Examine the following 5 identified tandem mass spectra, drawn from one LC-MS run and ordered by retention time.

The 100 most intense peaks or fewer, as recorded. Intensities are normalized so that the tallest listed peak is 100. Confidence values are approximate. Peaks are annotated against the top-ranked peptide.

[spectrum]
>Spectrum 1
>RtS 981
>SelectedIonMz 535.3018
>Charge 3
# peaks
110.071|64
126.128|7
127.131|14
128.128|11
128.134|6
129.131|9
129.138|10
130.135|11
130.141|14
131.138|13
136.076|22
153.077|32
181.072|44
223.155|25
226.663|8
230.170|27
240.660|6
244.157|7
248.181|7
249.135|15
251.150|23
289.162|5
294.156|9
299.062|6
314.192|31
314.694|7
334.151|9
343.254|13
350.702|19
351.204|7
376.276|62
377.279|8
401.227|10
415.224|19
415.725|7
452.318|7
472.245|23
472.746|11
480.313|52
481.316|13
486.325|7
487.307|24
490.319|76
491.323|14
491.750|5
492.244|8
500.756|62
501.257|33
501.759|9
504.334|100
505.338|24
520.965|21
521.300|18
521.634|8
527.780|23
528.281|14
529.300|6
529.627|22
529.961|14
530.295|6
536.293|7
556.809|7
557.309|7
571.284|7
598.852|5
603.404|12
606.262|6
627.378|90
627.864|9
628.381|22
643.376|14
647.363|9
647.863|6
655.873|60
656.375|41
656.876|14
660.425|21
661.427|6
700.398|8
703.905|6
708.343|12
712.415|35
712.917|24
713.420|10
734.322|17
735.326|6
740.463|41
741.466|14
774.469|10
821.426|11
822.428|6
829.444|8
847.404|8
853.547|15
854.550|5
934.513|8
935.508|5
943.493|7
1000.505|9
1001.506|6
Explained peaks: 376.276 y1 +K[TMT6plex] | 504.334 y2 +Q | 603.404 y3 +V | 660.425 y4 +G | 774.469 y5 +N | 343.254 b1 +[TMT6plex]-L | 480.313 b2 +H | 240.660 b2++ | 643.376 b3 +Y | 700.398 b4 +G | 350.702 b4++ | 829.444 b5 +E | 415.224 b5++ | 472.245 b6++ +N | 1000.505 b7 +G | 500.756 b7++ | 486.325 y2-H2O | 487.307 y2-NH3 | 244.157 y2-NH3++ | 491.750 b7-H2O++ | 492.244 b7-NH3++ | 452.318 a2 | 529.300 p-NH3+++ | 110.071 H immonium | 136.076 Y immonium | 230.170 intact tag | 126.128 reporter ion | 127.131 reporter ion | 128.128 reporter ion | 128.134 reporter ion | 129.131 reporter ion | 129.138 reporter ion | 130.135 reporter ion | 130.141 reporter ion | 131.138 reporter ion | 351.204 b4++ iso1 | 377.279 y1 iso1 | 415.725 b5++ iso1 | 472.746 b6++ iso1 | 481.316 b2 iso1 | 501.257 b7++ iso1 | 501.759 b7++ iso2 | 505.338 y2 iso1 | 661.427 y4 iso1 | 1001.506 b7 iso1
Candidate: [TMT6plex]-LHYGENGVQK[TMT6plex] at M+1
Est. probability: 90%
Alternatives: none close
PTMs: a TMT 6/10/11-plex tag on the N-terminus and a TMT 6/10/11-plex tag on K10 | Formula: C66[13C]8H117N17[15N]2O20 | Intensity explained: 46% | Backbone bonds with an ion: 9 of 9

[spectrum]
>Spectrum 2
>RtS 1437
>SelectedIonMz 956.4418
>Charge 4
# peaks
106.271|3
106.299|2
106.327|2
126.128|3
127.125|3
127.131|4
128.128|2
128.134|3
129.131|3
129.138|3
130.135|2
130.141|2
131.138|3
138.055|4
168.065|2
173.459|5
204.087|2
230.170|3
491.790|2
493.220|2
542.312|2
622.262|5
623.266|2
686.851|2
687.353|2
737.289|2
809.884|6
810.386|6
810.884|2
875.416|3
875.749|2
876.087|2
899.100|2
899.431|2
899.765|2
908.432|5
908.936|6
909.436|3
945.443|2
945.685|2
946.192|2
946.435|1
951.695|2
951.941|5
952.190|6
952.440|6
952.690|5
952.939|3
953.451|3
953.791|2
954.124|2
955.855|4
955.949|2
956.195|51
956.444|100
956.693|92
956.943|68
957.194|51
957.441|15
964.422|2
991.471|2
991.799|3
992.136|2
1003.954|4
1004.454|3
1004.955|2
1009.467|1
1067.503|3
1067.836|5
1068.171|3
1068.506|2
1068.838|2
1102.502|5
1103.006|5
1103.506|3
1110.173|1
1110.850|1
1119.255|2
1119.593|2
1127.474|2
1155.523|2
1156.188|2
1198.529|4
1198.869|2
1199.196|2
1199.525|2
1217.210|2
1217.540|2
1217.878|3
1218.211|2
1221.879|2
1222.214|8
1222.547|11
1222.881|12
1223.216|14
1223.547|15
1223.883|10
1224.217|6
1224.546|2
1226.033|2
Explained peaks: 493.220 y4 | 622.262 y5 +E | 737.289 y6 +D | 964.422 y8 +NI | 1127.474 y9 +Y | 1198.529 y10 +A | 908.432 y13++ +K[TMT6plex]ME | 1009.467 y15++ +SD | 1102.502 y16++ +W | 491.790 b4++ | 542.312 b5++ +T | 686.851 b7++ +C[Carbamidomethyl]E | 809.884 b9++ +MD | 1003.954 b12++ +WSD | 875.416 b15+++ +K[TMT6plex]ME | 899.100 b16+++ +A | 991.471 b18+++ +YN | 1067.503 b20+++ +ID | 951.695 p-H2O++++ | 951.941 p-NH3++++ | 956.195 p++++ | 230.170 intact tag | 126.128 reporter ion | 127.125 reporter ion | 127.131 reporter ion | 128.128 reporter ion | 128.134 reporter ion | 129.131 reporter ion | 129.138 reporter ion | 130.135 reporter ion | 130.141 reporter ion | 131.138 reporter ion | 623.266 y5 iso1 | 687.353 b7++ iso1 | 810.386 b9++ iso1 | 810.884 b9++ iso2 | 875.749 b15+++ iso1 | 876.087 b15+++ iso2 | 899.431 b16+++ iso1 | 899.765 b16+++ iso2 | 908.936 y13++ iso1 | 909.436 y13++ iso2 | 952.190 p-NH3++++ iso1 | 952.440 p-NH3++++ iso2 | 952.690 p-NH3++++ iso3 | 956.444 p++++ iso1 | 956.693 p++++ iso2 | 956.943 p++++ iso3 | 991.799 b18+++ iso1 | 992.136 b18+++ iso2 | 1004.454 b12++ iso1 | 1004.955 b12++ iso2 | 1067.836 b20+++ iso1 | 1068.171 b20+++ iso2 | 1068.506 b20+++ iso3 | 1103.006 y16++ iso1 | 1103.506 y16++ iso2 | 1199.525 y10 iso1
Candidate: [TMT6plex]-EHK[TMT6plex]ETC[Carbamidomethyl]EMDWSDK[TMT6plex]MEAYNIDETC[Carbamidomethyl]GR at M+1
Est. probability: 99%
Alternatives: none close
PTMs: a TMT 6/10/11-plex tag on the N-terminus, a TMT 6/10/11-plex tag on K3, carbamidomethylation on C6, a TMT 6/10/11-plex tag on K13 and carbamidomethylation on C23 | Formula: C151[13C]12H252N39[15N]3O55S4 | Intensity explained: 69% | Backbone bonds with an ion: 13 of 24

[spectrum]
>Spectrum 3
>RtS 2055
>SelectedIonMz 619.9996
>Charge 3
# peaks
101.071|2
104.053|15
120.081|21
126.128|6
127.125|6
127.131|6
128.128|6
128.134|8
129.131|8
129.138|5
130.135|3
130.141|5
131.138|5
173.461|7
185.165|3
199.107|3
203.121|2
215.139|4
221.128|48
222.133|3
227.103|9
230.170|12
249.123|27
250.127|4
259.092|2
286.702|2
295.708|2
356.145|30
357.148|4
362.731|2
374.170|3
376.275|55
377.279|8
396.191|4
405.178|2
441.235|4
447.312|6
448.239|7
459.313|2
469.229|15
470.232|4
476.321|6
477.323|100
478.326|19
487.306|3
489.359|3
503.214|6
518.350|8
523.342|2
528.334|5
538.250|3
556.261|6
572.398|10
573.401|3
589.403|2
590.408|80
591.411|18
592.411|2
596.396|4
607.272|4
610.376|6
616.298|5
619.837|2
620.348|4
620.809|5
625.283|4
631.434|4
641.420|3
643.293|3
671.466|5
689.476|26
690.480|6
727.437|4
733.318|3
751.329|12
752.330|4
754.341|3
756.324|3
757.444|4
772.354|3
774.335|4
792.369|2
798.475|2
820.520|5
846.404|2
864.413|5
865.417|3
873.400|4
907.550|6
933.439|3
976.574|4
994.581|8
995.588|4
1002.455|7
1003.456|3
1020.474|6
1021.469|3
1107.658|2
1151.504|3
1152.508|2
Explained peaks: 376.275 y1 +K[TMT6plex] | 477.323 y2 +T | 590.408 y3 +L | 295.708 y3++ | 689.476 y4 +V | 820.520 y5 +M | 907.550 y6 +S | 994.581 y7 +S | 1107.658 y8 +I | 249.123 b2 +TF | 396.191 b3 +F | 751.329 b6 +PEE | 864.413 b7 +I | 459.313 y2-H2O | 572.398 y3-H2O | 286.702 y3-H2O++ | 671.466 y4-H2O | 976.574 y7-H2O | 733.318 b6-H2O | 846.404 b7-H2O | 933.439 b8-H2O | 1020.474 b9-H2O | 1151.504 b10-H2O | 221.128 a2 | 199.107 internal-PE-CO | 215.139 internal-LT | 227.103 internal-PE | 259.092 internal-EE | 356.145 internal-PEE | 374.170 internal-FPE | 405.178 internal-SSMV | 469.229 internal-PEEI | 503.214 internal-FPEE | 556.261 internal-PEEIS | 643.293 internal-PEEISS | 104.053 M immonium | 120.081 F immonium | 230.170 intact tag | 126.128 reporter ion | 127.125 reporter ion | 127.131 reporter ion | 128.128 reporter ion | 128.134 reporter ion | 129.131 reporter ion | 129.138 reporter ion | 130.135 reporter ion | 130.141 reporter ion | 131.138 reporter ion | 222.133 a2 iso1 | 250.127 b2 iso1 | 357.148 internal-PEE iso1 | 377.279 y1 iso1 | 470.232 internal-PEEI iso1 | 478.326 y2 iso1 | 573.401 y3-H2O iso1 | 591.411 y3 iso1 | 592.411 y3 iso2 | 690.480 y4 iso1 | 752.330 b6 iso1 | 865.417 b7 iso1 | 995.588 y7 iso1 | 1021.469 b9-H2O iso1 | 1152.508 b10-H2O iso1
Candidate: TFFPEEISSMVLTK[TMT6plex]
Est. probability: 99%
Alternatives: none close
PTMs: a TMT 6/10/11-plex tag on K14 | Formula: C83[13C]4H137N16[15N]O25S | Precursor mass error: -1.5 ppm | Intensity explained: 83% | Backbone bonds with an ion: 10 of 13

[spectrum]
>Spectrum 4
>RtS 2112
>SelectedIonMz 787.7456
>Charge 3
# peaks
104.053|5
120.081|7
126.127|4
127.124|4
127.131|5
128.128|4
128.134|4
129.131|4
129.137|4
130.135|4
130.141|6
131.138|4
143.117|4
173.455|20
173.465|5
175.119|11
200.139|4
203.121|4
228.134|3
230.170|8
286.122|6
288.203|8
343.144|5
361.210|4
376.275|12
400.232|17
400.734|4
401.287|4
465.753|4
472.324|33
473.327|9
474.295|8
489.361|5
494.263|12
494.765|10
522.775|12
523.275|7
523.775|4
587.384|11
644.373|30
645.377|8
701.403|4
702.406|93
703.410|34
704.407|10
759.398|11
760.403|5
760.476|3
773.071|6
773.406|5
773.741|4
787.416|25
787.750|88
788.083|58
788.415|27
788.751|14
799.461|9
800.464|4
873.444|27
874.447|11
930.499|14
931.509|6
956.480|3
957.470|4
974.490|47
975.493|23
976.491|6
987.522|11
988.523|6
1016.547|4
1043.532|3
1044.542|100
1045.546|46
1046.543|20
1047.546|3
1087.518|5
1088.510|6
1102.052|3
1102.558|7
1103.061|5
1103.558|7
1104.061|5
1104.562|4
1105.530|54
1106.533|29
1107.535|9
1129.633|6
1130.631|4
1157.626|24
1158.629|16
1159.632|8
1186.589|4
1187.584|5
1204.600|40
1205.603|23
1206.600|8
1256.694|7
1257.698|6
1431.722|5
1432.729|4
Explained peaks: 175.119 y1 +R | 288.203 y2 +L | 401.287 y3 +I | 472.324 y4 +A | 644.373 y6 +GN[Deamidated] | 759.398 y7 +D | 873.444 y8 +N | 974.490 y9 +T | 1105.530 y10 +M | 1204.600 y11 +V | 1431.722 y14 +GGI | 361.210 b1 +[TMT6plex]-M | 474.295 b2 +L | 587.384 b3 +L | 702.406 b4 +D | 799.461 b5 +P | 930.499 b6 +M | 987.522 b7 +G | 1044.542 b8 +G | 1157.626 b9 +I | 1256.694 b10 +V | 956.480 y9-H2O | 957.470 y9-NH3 | 1087.518 y10-H2O | 1088.510 y10-NH3 | 1186.589 y11-H2O | 1016.547 a8 | 1129.633 a9 | 228.134 internal-GGI | 286.122 internal-PMG | 343.144 internal-PMGG | 104.053 M immonium | 230.170 intact tag | 126.127 reporter ion | 127.124 reporter ion | 127.131 reporter ion | 128.128 reporter ion | 128.134 reporter ion | 129.131 reporter ion | 129.137 reporter ion | 130.135 reporter ion | 130.141 reporter ion | 131.138 reporter ion | 473.327 y4 iso1 | 645.377 y6 iso1 | 703.410 b4 iso1 | 704.407 b4 iso2 | 760.403 y7 iso1 | 800.464 b5 iso1 | 874.447 y8 iso1 | 931.509 b6 iso1 | 975.493 y9 iso1 | 976.491 y9 iso2 | 988.523 b7 iso1 | 1045.546 b8 iso1 | 1046.543 b8 iso2 | 1047.546 b8 iso3 | 1106.533 y10 iso1 | 1107.535 y10 iso2 | 1130.631 a9 iso1 | 1158.629 b9 iso1 | 1159.632 b9 iso2 | 1187.584 y11-H2O iso1 | 1205.603 y11 iso1 | 1206.600 y11 iso2 | 1257.698 b10 iso1 | 1432.729 y14 iso1
Candidate: [TMT6plex]-MLLDPMGGIVMTNDGN[Deamidated]AILR
Est. probability: 95%
Alternatives: none close
PTMs: a TMT 6/10/11-plex tag on the N-terminus and deamidation on N16 | Formula: C98[13C]4H174N25[15N]O31S3 | Precursor mass error: +1.9 ppm | Intensity explained: 70% | Backbone bonds with an ion: 18 of 19

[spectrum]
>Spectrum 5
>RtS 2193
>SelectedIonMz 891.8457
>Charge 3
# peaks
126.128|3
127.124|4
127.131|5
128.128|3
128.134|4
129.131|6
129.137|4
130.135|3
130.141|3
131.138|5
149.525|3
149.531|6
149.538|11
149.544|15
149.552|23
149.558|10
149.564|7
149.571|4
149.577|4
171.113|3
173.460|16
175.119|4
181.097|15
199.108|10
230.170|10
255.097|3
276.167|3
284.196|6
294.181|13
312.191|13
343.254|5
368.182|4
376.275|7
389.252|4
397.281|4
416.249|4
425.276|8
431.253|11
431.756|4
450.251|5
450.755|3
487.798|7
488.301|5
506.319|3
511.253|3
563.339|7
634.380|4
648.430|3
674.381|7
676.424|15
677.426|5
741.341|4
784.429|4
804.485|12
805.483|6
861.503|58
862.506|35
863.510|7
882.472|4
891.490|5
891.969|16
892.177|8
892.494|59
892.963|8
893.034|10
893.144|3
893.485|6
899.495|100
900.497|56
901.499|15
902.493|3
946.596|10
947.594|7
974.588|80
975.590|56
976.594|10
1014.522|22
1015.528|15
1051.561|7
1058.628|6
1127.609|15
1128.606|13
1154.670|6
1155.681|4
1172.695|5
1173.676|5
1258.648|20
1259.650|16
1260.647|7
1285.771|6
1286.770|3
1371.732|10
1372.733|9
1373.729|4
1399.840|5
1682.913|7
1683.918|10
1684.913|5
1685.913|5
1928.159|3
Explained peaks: 175.119 y1 +R | 276.167 y2 +T | 389.252 y3 +I | 674.381 y6 +GEV | 899.495 y8 +PQ | 450.251 y8++ | 1014.522 y9 +D | 1127.609 y10 +L | 343.254 b1 +[TMT6plex]-L | 506.319 b2 +Y | 563.339 b3 +G | 676.424 b4 +I | 804.485 b5 +Q | 861.503 b6 +G | 974.588 b7 +I | 1172.695 b9 +PT | 1285.771 b10 +L | 784.429 y7-H2O | 882.472 y8-NH3 | 1154.670 b9-H2O | 648.430 a4 | 946.596 a7 | 171.113 internal-GI | 181.097 internal-PT-H2O | 199.108 internal-PT | 294.181 internal-IPT-H2O | 312.191 internal-IPT | 425.276 internal-IPTL | 511.253 internal-PQGEV | 230.170 intact tag | 126.128 reporter ion | 127.124 reporter ion | 127.131 reporter ion | 128.128 reporter ion | 128.134 reporter ion | 129.131 reporter ion | 129.137 reporter ion | 130.135 reporter ion | 130.141 reporter ion | 131.138 reporter ion | 450.755 y8++ iso1 | 677.426 b4 iso1 | 805.483 b5 iso1 | 862.506 b6 iso1 | 863.510 b6 iso2 | 900.497 y8 iso1 | 901.499 y8 iso2 | 947.594 a7 iso1 | 975.590 b7 iso1 | 976.594 b7 iso2 | 1015.528 y9 iso1 | 1128.606 y10 iso1 | 1155.681 b9-H2O iso1 | 1286.770 b10 iso1
Candidate: [TMT6plex]-LYGIQGIPTLIM[Oxidation]LDPQGEVITR at M+1
Est. probability: 85%
Alternatives: something else (confidence 15%)
PTMs: a TMT 6/10/11-plex tag on the N-terminus and oxidation on M12 | Formula: C118[13C]4H203N28[15N]O35S | Intensity explained: 65% | Backbone bonds with an ion: 16 of 21

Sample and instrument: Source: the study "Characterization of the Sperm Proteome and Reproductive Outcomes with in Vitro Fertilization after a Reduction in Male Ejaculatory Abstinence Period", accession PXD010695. Species sampled: Homo sapiens. Recorded for this sample: material: sperm from semen; clinical group: normal. Peptides were generated by digestion with trypsin. The measurements used Orbitrap Fusion as the mass spectrometer and HCD for fragmentation.